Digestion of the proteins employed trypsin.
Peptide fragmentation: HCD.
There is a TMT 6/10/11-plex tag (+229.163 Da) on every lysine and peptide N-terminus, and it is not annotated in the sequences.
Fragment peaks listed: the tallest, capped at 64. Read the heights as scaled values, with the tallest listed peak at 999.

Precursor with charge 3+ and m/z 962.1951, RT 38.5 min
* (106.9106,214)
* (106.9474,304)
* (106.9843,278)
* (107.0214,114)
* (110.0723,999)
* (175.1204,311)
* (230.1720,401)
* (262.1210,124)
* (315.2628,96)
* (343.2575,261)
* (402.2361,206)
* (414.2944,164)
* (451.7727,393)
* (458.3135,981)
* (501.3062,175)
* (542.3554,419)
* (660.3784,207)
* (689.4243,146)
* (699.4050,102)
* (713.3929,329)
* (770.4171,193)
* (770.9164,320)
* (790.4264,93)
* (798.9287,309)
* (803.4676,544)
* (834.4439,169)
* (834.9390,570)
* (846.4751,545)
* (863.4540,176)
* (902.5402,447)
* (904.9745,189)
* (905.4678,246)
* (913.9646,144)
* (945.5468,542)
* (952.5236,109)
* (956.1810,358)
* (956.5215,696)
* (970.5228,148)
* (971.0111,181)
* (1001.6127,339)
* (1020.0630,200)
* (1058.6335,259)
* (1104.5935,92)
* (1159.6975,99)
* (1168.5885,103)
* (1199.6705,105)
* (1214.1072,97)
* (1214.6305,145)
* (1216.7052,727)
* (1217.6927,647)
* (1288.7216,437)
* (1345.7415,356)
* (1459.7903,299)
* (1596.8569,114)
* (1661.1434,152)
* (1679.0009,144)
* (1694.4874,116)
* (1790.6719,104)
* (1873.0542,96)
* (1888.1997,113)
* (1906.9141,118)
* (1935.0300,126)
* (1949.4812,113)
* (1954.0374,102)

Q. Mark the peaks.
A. y1 +R = 175.1204 | y4 +GII = 458.3135 | y6 +SD = 660.3784 | y8 +SV = 846.4751 | y9 +V = 945.5468 | y10 +I = 1058.6335 | y12 +GT = 1216.7052 | y13 +E = 1345.7415 | y14 +N = 1459.7903 | y15 +H = 1596.8569 | y15^2 = 798.9287 | y16^2 +A = 834.4439 | b1 +I = 343.2575 | b2 +A = 414.2944 | b3 +Q = 542.3554 | b4 +F = 689.4243 | b5 +N = 803.4676 | b6 +V = 902.5402 | b7 +V = 1001.6127 | b9 +SE = 1217.6927 | b10 +A = 1288.7216 | b11^2 +H = 713.3929 | b12^2 +N = 770.4171 | b13^2 +E = 834.9390 | b14^2 +G = 863.4540 | b15^2 +T = 913.9646 | b16^2 +I = 970.5228 | b17^2 +V = 1020.0630 | y15-NH3^2 = 790.4264 | b9-H2O = 1199.6705 | b15-H2O^2 = 904.9745 | b15-NH3^2 = 905.4678 | b19-NH3^2 = 1104.5935 | a1 = 315.2628 | prec-H2O^3 = 956.1810 | prec-NH3^3 = 956.5215 | FN internal = 262.1210 | Imm-H = 110.0723 | cleaved tag = 230.1720 | b12^2 13C = 770.9164

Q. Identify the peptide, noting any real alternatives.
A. IAQFNVVSEAHNEGTIVSVSDGIIR
Confidence in the match: 99%